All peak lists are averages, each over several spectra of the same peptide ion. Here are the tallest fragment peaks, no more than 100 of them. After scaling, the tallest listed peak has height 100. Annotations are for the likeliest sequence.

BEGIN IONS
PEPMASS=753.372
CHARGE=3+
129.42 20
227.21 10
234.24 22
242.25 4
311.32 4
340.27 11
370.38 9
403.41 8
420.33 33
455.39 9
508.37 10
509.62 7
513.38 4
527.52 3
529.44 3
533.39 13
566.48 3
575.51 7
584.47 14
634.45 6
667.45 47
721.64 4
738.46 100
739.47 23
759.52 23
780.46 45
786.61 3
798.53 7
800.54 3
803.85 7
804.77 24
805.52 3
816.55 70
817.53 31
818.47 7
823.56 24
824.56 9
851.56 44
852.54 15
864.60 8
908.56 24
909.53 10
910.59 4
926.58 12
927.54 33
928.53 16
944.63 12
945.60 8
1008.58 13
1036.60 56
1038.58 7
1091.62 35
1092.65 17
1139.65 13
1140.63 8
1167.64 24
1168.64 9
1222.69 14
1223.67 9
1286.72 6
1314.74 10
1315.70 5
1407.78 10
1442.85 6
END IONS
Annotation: y2 = 234.24; y3 = 420.33; y4 = 533.39; y6 = 759.52; y7 = 816.55; y8 = 944.63; y9 = 1091.62; y10 = 1222.69; y12 = 1407.78; b3 = 311.32; b5 = 455.39; b7 = 667.45; b8 = 738.46; b9 = 851.56; b10 = 908.56; b11 = 1036.60; b12 = 1167.64; b12(2+) = 584.47; b13 = 1314.74; b14 = 1442.85; y7-H2O = 798.53; y8-H2O = 926.58; y8-NH3 = 927.54; b12-H2O(2+) = 575.51; a9 = 823.56; b8+i = 739.47; y7+i = 817.53; b9+i = 852.54; b10+i = 909.53; y8-NH3+i = 928.53; y8+i = 945.60; y9+i = 1092.65; b12+i = 1168.64; y10+i = 1223.67; b13+i = 1315.70
Best hit: RGPSGPDAIGQMFQGPELWSK (99%)
Molecular formula: C100H152N28O30S
Intensity explained: 75%
Backbone bonds with an ion: 14 of 20
Order taken from the database: R1-P3, S4-G5, P6-D7, P16-E17, S20-K21

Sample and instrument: Organism: Zea mays. Note that fragmentation was by HCD. Fragment tolerance: 0.5 m/z.